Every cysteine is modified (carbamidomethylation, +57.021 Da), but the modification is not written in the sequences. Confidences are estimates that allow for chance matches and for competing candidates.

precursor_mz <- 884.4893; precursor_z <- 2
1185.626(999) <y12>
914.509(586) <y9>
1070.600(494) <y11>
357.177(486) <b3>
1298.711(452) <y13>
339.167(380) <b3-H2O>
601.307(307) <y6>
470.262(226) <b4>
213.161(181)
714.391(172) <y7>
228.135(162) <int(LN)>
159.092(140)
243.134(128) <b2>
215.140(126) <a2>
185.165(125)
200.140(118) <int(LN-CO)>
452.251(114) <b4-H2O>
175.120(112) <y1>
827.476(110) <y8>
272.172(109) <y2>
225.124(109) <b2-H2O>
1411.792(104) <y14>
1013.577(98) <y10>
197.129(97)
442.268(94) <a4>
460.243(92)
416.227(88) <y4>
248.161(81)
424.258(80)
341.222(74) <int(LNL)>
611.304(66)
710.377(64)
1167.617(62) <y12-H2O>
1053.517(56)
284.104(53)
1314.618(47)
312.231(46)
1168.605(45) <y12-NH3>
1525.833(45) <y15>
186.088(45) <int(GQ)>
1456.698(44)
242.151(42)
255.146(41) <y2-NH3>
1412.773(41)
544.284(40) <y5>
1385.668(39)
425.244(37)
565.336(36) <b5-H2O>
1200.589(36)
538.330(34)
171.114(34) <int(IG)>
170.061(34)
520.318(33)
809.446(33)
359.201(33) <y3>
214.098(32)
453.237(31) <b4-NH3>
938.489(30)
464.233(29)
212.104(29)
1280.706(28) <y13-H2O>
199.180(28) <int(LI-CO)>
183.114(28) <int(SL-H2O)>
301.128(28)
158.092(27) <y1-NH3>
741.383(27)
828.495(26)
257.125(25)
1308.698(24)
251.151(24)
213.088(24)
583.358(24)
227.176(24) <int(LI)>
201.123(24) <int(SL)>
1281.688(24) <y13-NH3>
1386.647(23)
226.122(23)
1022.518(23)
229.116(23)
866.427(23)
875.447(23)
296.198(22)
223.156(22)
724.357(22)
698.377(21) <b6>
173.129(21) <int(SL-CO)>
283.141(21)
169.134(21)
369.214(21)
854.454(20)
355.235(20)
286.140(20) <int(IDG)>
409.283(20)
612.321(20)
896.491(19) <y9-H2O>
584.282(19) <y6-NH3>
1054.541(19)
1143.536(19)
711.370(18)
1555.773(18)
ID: ELNLIDGVSLIGQGSPR 99%
Modifications: none | Formula: C76H130N22O26 | Calculated mass: 1766.9527 Da | Precursor mass error: +6.4 ppm | Matched intensity: 74% | Cleavages seen: 15 of 16 | Species: Bombyx mori | Order not shown by the fragments: E1-L2
Likely co-fragmented peptide: VLVAANFDEVVFDTTK [z=2] - b2 213.161; y2 248.161; b3 312.231; y4 464.233; y5 611.304; y6 710.377; y7 809.446; y8 938.489; y9 1053.517; y10 1200.589; y11 1314.618; y12 1385.668; y13 1456.698; y14 1555.773

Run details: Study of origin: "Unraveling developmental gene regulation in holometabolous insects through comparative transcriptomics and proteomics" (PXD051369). Organism(s): Bombyx mori. Sample conditions: material: whole animal; time: pupa, day 3 post-pupation; stage: pupa. Enzyme used for proteolysis: trypsin. Acquisition: HCD on Orbitrap Exploris 480.